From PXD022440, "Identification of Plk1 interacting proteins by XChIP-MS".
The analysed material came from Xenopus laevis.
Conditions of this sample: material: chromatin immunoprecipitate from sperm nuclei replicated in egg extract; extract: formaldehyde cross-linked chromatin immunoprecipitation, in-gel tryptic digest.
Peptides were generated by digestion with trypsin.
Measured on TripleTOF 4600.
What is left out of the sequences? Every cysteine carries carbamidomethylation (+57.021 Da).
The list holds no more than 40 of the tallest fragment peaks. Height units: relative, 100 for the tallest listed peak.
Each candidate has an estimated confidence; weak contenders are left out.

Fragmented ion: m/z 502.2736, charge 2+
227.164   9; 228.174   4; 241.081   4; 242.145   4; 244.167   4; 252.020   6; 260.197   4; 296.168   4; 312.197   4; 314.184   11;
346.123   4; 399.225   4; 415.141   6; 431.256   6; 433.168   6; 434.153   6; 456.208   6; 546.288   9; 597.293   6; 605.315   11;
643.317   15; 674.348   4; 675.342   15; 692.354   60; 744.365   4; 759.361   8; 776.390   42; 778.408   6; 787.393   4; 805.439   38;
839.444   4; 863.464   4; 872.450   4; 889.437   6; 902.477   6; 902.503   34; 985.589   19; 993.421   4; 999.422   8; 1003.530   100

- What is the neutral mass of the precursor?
  It is 1002.533 Da, since (m/z − 1.00728) × 2 gives that value.

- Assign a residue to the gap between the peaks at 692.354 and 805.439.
  The difference is 113.085, which corresponds to leucine or isoleucine (L/I), residue mass 113.084.

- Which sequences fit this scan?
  {"TPLSSEEIK": "near certain"}

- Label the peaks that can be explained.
  260.197 = y2, 605.315 = y5, 692.354 = y6, 805.439 = y7, 902.477 = y8, 312.197 = b3, 399.225 = b4, 674.348 = y6-H2O, 597.293 = b6-H2O, 1003.530 = precursor